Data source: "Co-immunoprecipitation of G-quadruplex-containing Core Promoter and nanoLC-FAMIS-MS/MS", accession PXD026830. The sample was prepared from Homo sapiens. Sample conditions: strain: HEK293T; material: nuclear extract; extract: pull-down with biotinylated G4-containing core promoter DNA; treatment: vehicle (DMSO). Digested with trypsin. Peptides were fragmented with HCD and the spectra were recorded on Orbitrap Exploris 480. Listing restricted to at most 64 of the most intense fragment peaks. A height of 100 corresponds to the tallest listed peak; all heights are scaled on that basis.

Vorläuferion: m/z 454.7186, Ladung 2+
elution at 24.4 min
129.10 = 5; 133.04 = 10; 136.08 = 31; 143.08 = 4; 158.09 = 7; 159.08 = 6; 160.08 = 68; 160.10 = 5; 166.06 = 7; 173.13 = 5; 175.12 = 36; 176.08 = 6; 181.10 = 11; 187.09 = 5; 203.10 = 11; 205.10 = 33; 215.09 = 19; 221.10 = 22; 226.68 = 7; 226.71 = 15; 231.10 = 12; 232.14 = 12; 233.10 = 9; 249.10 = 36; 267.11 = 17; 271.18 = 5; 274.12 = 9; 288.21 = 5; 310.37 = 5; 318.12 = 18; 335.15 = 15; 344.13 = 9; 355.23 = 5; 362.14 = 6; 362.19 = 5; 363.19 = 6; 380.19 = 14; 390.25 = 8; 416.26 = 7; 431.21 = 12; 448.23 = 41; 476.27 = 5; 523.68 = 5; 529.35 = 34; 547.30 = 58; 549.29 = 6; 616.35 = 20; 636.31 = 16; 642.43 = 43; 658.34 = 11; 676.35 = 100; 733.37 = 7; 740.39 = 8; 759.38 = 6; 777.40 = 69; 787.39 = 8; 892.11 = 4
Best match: MTEVLC[+57.0215]R [99%]
Formula: C36H65N11O12S2
Monoisotopic mass: 907.4256 Da
Mass error: -3.2 ppm
Intensity explained: 52%
Bonds covered: 6 of 6
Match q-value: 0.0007
Source protein: DNA-dependent protein kinase catalytic subunit (PRKDC, P78527)
Residues: 1762-1768
Termini: one end was not made by the enzyme
Residues whose order the peaks leave open: none
Assigned peaks: 175.12 y1, 335.15 y2, 448.23 y3, 547.30 y4, 676.35 y5, 777.40 y6, 233.10 b2, 362.14 b3, 158.09 y1-NH3, 318.12 y2-NH3, 431.21 y3-NH3, 658.34 y5-H2O, 759.38 y6-H2O, 380.19 y6-H2O^2, 215.09 b2-H2O, 344.13 b3-H2O, 205.10 a2, 203.10 internal-TE-CO, 231.10 internal-TE, 274.12 internal-LC[+57.0215], 133.04 imm C(cam)